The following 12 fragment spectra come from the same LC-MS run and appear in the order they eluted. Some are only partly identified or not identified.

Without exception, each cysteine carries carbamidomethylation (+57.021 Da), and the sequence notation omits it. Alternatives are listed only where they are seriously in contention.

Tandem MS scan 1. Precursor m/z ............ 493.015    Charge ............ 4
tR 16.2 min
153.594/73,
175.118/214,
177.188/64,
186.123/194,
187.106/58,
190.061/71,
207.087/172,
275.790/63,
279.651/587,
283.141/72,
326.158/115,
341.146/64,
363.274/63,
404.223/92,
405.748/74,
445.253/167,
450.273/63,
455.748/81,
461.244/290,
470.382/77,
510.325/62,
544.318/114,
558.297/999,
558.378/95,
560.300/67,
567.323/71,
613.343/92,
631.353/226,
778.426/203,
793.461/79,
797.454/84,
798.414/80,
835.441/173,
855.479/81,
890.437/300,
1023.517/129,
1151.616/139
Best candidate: MKN(+0.98)GSVVRPSPAGKPGGATR at M+1
Match confidence: probable
Peak annotations: 175.118 (y1+ +R) | 404.223 (y4+ +GAT) | 461.244 (y5+ +G) | 558.297 (y6+ +P) | 279.651 (y6++) | 186.123 (GK internal) | 187.106 (SV internal)

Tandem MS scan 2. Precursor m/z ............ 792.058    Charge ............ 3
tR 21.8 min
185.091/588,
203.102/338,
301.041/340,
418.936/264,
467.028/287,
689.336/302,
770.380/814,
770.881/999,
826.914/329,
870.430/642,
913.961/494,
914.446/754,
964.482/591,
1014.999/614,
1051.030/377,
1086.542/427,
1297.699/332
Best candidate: TTAATTSSLPSAPNQGHHGPERR at M+1
Match confidence: probable
Peak annotations: 770.380 (y14++) | 826.914 (y15++ +L) | 870.430 (y16++ +S) | 913.961 (y17++ +S) | 964.482 (y18++ +T) | 1014.999 (y19++ +T) | 203.102 (b2+ +TT) | 185.091 (b2-H2O+) | 770.881 (y14++ isotope)

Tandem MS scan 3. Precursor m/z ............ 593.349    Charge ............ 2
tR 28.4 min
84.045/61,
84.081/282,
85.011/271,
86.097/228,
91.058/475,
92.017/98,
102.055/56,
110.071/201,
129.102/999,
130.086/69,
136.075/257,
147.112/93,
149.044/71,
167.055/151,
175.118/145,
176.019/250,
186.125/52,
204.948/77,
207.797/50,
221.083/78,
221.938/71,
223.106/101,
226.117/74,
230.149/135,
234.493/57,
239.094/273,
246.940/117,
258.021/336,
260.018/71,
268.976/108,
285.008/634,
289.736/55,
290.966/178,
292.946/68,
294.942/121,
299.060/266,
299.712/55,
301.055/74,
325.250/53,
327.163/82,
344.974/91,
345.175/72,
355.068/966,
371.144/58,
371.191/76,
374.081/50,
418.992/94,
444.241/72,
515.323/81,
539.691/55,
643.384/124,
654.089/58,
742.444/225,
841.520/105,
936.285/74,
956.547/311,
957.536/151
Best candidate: TKDVVQALK(+27.99)R
Match confidence: probable
Peak annotations: 175.118 (y1+ +R) | 515.323 (y4+ +ALK(+27.99)) | 643.384 (y5+ +Q) | 742.444 (y6+ +V) | 841.520 (y7+ +V) | 956.547 (y8+ +D) | 230.149 (b2+ +TK) | 345.175 (b3+ +D) | 444.241 (b4+ +V) | 327.163 (b3-H2O+) | 84.045 (imm(Q-NH3)) | 84.081 (imm(K-NH3)) | 86.097 (imm(L/I))

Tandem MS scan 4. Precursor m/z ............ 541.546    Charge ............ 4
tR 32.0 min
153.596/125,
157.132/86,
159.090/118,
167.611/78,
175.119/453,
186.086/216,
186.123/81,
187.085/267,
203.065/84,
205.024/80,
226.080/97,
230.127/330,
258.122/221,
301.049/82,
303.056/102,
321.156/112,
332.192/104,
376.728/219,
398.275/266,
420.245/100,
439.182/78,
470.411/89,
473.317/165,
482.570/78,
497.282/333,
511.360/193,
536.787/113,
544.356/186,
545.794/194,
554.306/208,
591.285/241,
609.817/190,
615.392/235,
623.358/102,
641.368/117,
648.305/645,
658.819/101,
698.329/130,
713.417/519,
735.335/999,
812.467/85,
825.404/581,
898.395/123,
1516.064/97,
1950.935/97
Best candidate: KGVLISDVNENGPSHAAGIKR at M+1
Match confidence: secure
Peak annotations: 175.119 (y1+ +R) | 473.317 (y4+ +GIK) | 544.356 (y5+ +A) | 615.392 (y6+ +A) | 376.728 (y7++ +H) | 420.245 (y8++ +S) | 497.282 (y10++ +GP) | 554.306 (y11++ +N) | 186.123 (b2+ +KG) | 398.275 (b4+ +VL) | 511.360 (b5+ +I) | 713.417 (b7+ +SD) | 545.794 (y11-NH3++) | 609.817 (y12-H2O++)

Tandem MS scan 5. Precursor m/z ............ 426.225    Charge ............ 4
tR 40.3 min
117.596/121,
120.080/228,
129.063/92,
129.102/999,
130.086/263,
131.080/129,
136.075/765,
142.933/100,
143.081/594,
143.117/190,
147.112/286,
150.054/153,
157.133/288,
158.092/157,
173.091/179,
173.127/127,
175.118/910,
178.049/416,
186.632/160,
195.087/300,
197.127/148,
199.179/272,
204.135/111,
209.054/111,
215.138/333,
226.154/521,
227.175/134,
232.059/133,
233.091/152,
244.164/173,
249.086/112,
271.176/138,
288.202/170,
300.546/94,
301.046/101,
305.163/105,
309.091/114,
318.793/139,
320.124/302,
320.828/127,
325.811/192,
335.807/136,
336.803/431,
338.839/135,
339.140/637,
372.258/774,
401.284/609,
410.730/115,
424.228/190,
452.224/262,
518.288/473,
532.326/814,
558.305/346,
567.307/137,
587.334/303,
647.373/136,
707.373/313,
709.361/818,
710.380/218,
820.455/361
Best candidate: HGSGLSGTAILGYDPKK at M+1
Match confidence: favoured
Peak annotations: 147.112 (y1+ +K) | 372.258 (y3+ +PK) | 186.632 (y3++) | 707.373 (y6+ +GYD) | 820.455 (y7+ +L) | 410.730 (y7++) | 195.087 (b2+ +HG) | 339.140 (b4+ +SG) | 452.224 (b5+ +L) | 129.102 (y1-H2O+) | 130.086 (y1-NH3+) | 424.228 (a5+) | 136.075 (imm(Y))

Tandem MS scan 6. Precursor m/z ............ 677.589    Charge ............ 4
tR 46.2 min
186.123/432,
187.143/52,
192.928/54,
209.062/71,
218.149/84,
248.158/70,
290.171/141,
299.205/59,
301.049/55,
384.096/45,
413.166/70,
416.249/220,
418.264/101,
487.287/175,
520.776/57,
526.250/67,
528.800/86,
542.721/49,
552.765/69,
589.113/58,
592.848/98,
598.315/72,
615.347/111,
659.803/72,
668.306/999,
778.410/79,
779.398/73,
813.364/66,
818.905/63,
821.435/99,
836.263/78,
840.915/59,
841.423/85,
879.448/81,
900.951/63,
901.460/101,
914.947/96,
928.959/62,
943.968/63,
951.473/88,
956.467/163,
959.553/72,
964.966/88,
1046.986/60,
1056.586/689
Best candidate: VSPREDESQLNRPATFTYQAPATK at M+1
Match confidence: probable
Peak annotations: 248.158 (y2+ +TK) | 416.249 (y4+ +PA) | 487.287 (y5+ +A) | 615.347 (y6+ +Q) | 778.410 (y7+ +Y) | 879.448 (y8+ +T) | 813.364 (b7+) | 840.915 (b15++) | 964.966 (b17++ +FT) | 598.315 (y6-NH3+) | 956.467 (b17-NH3++) | 841.423 (b15++ isotope)

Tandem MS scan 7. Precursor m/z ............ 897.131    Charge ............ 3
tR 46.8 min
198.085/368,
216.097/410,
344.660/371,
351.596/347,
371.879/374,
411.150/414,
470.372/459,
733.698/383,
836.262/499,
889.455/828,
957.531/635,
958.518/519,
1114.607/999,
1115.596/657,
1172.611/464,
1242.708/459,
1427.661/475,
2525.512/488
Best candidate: QSETQTVLQMADLKPKPATEESKK at M+2
Match confidence: uncertain
Runners-up: QSETQ(+0.98)TVLQMADLKPKPATEESKK at M+1 (outside chance)
A deamidated peptide is hard to tell from a heavier isotope of the unmodified one.
Peak annotations (best match): 889.455 (y8+) | 1114.607 (y10+ +PK) | 1242.708 (y11+ +K) | 957.531 (y17++) | 216.097 (b2+ +QS) | 198.085 (b2-H2O+) | 1427.661 (b13-H2O+)

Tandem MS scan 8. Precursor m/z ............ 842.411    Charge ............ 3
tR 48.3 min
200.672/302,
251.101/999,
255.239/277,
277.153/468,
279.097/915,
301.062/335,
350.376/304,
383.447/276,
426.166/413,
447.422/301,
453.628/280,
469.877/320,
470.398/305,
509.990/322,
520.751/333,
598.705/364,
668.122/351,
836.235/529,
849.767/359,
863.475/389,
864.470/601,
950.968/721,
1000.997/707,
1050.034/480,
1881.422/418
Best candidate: DYFVVSAHREENVDSPTQFRK at M+1
Match confidence: uncertain
Peak annotations: 863.475 (y7+) | 950.968 (y16++) | 1050.034 (y18++ +VV) | 279.097 (b2+ +DY) | 426.166 (b3+ +F) | 251.101 (a2+)

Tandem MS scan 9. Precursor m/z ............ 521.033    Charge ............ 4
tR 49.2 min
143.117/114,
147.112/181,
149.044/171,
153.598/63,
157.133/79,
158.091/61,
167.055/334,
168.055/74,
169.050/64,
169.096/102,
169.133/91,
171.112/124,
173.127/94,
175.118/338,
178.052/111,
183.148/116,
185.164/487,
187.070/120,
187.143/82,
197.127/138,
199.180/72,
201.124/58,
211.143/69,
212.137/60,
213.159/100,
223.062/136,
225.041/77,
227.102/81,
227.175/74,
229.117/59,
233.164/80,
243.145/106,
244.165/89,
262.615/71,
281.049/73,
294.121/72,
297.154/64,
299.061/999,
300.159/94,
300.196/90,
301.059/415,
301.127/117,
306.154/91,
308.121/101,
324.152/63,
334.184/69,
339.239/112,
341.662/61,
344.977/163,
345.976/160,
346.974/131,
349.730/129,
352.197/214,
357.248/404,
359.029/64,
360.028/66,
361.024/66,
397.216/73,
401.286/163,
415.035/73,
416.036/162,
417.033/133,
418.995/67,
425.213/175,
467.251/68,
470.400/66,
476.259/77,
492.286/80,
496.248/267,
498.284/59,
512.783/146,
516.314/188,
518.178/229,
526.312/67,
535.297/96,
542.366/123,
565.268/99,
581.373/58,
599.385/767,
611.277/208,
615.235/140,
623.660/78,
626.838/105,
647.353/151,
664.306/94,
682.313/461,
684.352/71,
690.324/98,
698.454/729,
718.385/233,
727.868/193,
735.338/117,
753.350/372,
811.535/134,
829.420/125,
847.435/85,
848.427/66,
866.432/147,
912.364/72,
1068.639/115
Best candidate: VLGEVKSDLDHELSVQRR at M+1
Match confidence: probable
Peak annotations: 175.118 (y1+ +R) | 512.783 (y8++) | 626.838 (y10++ +LD) | 684.352 (y11++ +D) | 727.868 (y12++ +S) | 213.159 (b2+ +VL) | 498.284 (b5+ +GEV) | 158.091 (y1-NH3+) | 185.164 (a2+)

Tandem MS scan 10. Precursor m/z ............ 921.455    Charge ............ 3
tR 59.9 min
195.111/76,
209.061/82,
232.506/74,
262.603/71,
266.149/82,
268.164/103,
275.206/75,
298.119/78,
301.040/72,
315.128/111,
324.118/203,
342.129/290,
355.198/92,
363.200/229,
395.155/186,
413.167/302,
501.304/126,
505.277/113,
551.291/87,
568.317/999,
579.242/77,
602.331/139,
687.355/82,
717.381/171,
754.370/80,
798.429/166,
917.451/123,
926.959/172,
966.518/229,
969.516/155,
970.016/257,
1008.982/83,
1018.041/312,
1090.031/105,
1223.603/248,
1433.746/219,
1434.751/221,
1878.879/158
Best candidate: DAQPAVYYHTIEYRVPSSDPQAPR at M+2
Match confidence: uncertain
Peak annotations: 568.317 (y5+) | 926.959 (y16++) | 1090.031 (y18++ +YY) | 1223.603 (y21++ +PAV) | 315.128 (b3+ +DAQ) | 551.291 (y5-NH3+) | 395.155 (b4-NH3+) | 268.164 (PAV internal)

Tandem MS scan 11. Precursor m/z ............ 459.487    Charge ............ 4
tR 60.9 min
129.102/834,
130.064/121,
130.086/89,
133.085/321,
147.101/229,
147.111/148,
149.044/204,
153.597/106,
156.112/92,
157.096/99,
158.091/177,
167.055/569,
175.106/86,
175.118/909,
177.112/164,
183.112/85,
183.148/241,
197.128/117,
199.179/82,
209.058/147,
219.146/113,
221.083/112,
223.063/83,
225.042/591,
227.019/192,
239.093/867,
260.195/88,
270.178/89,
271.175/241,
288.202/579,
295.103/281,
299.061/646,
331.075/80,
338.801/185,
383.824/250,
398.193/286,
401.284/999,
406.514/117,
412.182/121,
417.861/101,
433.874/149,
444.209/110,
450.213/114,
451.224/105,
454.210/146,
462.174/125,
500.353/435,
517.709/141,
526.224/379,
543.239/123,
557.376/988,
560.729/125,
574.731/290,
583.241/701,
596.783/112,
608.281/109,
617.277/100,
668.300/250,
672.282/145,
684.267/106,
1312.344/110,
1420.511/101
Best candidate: KVLDEGQAGDNIGVLLR with a calcium ion in place of two protons (+37.947 Da) (unlocalised)
Match confidence: uncertain
Peak annotations: 175.118 (y1+ +R) | 288.202 (y2+ +L) | 401.284 (y3+ +L) | 500.353 (y4+ +V) | 557.376 (y5+ +G) | 526.224 (b10++) | 583.241 (b11++ +N) | 668.300 (b13++ +IG) | 158.091 (y1-NH3+) | 271.175 (y2-NH3+) | 517.709 (b10-NH3++) | 574.731 (b11-NH3++) | 270.178 (IGV internal)

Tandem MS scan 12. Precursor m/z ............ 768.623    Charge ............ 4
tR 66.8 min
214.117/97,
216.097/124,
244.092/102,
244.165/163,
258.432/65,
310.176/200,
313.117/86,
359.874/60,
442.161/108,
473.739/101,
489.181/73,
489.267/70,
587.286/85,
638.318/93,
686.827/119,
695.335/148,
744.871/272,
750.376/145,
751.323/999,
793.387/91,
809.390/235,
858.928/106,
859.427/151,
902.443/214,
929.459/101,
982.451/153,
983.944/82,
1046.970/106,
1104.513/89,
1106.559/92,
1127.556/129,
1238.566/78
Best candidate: VNLSHAQINECSVEVNSLENEADRVSR at M+2
Match confidence: probable
Peak annotations: 473.739 (y8++) | 638.318 (y11++ +SLE) | 695.335 (y12++ +N) | 744.871 (y13++ +V) | 809.390 (y14++ +E) | 858.928 (y15++ +V) | 902.443 (y16++ +S) | 982.451 (y17++ +C) | 1046.970 (y18++ +E) | 214.117 (b2+ +VN) | 750.376 (b7+) | 489.267 (b9++ +IN) | 1106.559 (b10+ +E) | 929.459 (y8-NH3+) | 686.827 (y12-NH3++) | 310.176 (b3-NH3+) | 216.097 (NE-CO internal) | 244.092 (NE internal) | 859.427 (y15++ isotope)

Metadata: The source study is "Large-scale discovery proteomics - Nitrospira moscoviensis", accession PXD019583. Species sampled: Nitrospira moscoviensis. Sample details: run type: fraction series; strain: M-1; genome: NZ_CP011801.1; material: cells; medium: NOB mineral salts medium with nitrite; setting: membrane bioreactor, steady state; extract: soluble protein fraction, high pH reversed-phase fractionated; fraction: high pH fraction 4. The digest was prepared with trypsin. Measured on Q Exactive.